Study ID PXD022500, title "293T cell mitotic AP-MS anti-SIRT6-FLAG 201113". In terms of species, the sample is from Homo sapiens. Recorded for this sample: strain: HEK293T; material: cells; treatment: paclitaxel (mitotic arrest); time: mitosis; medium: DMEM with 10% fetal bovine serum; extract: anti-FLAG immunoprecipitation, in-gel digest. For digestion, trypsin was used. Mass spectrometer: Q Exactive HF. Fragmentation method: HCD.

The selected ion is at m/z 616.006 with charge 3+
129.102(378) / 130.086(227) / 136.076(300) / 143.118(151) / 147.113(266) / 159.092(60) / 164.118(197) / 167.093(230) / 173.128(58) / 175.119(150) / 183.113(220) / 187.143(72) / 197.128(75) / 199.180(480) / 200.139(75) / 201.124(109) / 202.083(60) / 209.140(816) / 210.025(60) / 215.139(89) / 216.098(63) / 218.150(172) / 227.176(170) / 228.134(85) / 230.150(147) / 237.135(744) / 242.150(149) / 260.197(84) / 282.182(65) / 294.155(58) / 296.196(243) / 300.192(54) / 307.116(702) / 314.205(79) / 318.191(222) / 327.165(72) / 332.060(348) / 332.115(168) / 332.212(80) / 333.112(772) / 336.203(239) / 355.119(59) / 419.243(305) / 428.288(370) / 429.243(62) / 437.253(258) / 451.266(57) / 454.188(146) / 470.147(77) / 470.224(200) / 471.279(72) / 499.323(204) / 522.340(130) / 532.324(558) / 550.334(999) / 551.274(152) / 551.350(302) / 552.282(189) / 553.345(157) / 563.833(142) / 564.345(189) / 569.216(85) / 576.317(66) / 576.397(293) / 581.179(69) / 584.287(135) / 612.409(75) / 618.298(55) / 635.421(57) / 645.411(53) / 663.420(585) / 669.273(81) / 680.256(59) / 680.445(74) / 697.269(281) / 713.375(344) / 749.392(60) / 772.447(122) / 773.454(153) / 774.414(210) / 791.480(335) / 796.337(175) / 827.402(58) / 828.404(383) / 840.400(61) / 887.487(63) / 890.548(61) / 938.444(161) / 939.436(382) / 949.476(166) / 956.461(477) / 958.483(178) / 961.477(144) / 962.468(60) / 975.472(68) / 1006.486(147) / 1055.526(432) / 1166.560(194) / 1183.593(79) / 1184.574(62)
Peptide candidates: {"HVVTLLQVQDC(cam)H(cam)VLK": "75%"}
Marked peaks: b_5 (550.334), a_2 (209.140), b_2 (237.135), b_6 (663.420), b_5-H2O (532.324), internal-LL-CO (199.180), y_7 (956.461), y_8 (1055.526), y_6 (828.404), y_7-NH3 (939.436), y_1-H2O (129.102), y_5 (713.375), b_7 (791.480), b_4-H2O (419.243), y_1 (147.113), b_4 (437.253), internal-VTL-H2O (296.196), b_3 (336.203), y_1-NH3 (130.086), b_3-H2O (318.191), internal-VT-H2O (183.113), y_7-NH3++ (470.224), y_9-NH3 (1166.560), internal-LL (227.176), y_7-H2O (938.444), y_4 (553.345), internal-LQ (242.150), internal-C(cam)H(cam)V (454.188), a_5 (522.340), internal-VT (201.124), internal-TL (215.139), internal-DC(cam)H(cam)V (569.216), internal-QV (228.134), y_2 (260.197), b_6++ (332.212), internal-VTL (314.205), y_9 (1183.593), internal-DC(cam)H(cam) (470.147), internal-TL-H2O (197.128), internal-QV-CO (200.139), internal-TL-CO (187.143), internal-VVT-H2O (282.182), b_8 (890.548), internal-C(cam)H(cam) (355.119), internal-H(cam)V (294.155), internal-VT-CO (173.128), a_6 (635.421), internal-VVT (300.192), b_6-H2O (645.411)